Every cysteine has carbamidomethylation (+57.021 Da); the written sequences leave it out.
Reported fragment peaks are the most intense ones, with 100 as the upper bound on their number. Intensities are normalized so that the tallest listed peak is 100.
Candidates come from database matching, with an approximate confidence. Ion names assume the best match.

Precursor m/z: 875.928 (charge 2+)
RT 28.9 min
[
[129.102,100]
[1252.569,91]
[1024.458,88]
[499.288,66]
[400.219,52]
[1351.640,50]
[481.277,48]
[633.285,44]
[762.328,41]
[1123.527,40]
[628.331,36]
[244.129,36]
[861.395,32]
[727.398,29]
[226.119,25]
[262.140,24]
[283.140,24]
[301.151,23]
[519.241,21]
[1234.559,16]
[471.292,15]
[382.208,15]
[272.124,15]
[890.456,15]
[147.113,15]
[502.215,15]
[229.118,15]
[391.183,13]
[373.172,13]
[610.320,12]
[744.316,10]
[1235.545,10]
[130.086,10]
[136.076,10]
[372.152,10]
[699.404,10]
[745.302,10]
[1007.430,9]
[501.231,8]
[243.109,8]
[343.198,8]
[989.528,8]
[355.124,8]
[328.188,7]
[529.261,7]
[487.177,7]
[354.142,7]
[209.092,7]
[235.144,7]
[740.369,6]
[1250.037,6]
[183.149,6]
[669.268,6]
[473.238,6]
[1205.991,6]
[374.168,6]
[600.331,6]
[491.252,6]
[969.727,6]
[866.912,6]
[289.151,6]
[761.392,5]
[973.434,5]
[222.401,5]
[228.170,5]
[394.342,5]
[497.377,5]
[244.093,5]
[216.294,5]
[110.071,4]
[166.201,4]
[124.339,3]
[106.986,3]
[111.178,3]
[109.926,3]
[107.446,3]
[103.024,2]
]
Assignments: [(147.113, "y1 +K"), (262.140, "y2 +D"), (391.183, "y3 +E"), (519.241, "y4 +Q"), (633.285, "y5 +N"), (762.328, "y6 +E"), (861.395, "y7 +V"), (1024.458, "y8 +Y"), (1123.527, "y9 +V"), (1252.569, "y10 +E"), (1351.640, "y11 +V"), (740.369, "y12(2+) +K"), (272.124, "b3 +VGD"), (400.219, "b4 +K"), (499.288, "b5 +V"), (628.331, "b6 +E"), (727.398, "b7 +V"), (890.456, "b8 +Y"), (989.528, "b9 +V"), (130.086, "y1-17"), (373.172, "y3-18"), (501.231, "y4-18"), (502.215, "y4-17"), (744.316, "y6-18"), (745.302, "y6-17"), (1007.430, "y8-17"), (1234.559, "y10-18"), (1235.545, "y10-17"), (382.208, "b4-18"), (481.277, "b5-18"), (610.320, "b6-18"), (129.102, "a2"), (244.129, "a3"), (471.292, "a5"), (600.331, "a6"), (699.404, "a7"), (228.170, "int KV"), (229.118, "int VE"), (243.109, "int NQ"), (244.093, "int EN"), (301.151, "int GDK"), (328.188, "int VEV"), (343.198, "int DKV"), (354.142, "int ENQ-18"), (372.152, "int ENQ"), (487.177, "int NQED"), (491.252, "int VEVY"), (136.076, "immonium Y")]
Leading candidate: VGDKVEVYVENQEDK, probability 0.99
PTMs: none
Theoretical neutral mass: 1749.8421 Da
Matched intensity: 86%
Cleavages seen: 12 of 14
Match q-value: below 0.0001
Precursor neutral mass: 1749.841 Da
Order not fixed by the main ion series: V1-D3

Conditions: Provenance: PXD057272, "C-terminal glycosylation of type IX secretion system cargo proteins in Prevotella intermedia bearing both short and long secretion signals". The sample originates from Prevotella intermedia ATCC 25611 = DSM 20706. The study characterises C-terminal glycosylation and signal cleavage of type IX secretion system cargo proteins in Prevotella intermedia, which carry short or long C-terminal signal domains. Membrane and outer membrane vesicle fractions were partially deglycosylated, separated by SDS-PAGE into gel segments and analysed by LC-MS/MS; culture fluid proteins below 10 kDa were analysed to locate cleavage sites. Sample conditions: strain: ATCC 25611; medium: brain-heart infusion and tryptic soy broth with hemin, vitamin K and cysteine; time: 24 h growth. The peptides result from digestion with trypsin. Instrument of acquisition: Orbitrap Fusion Lumos.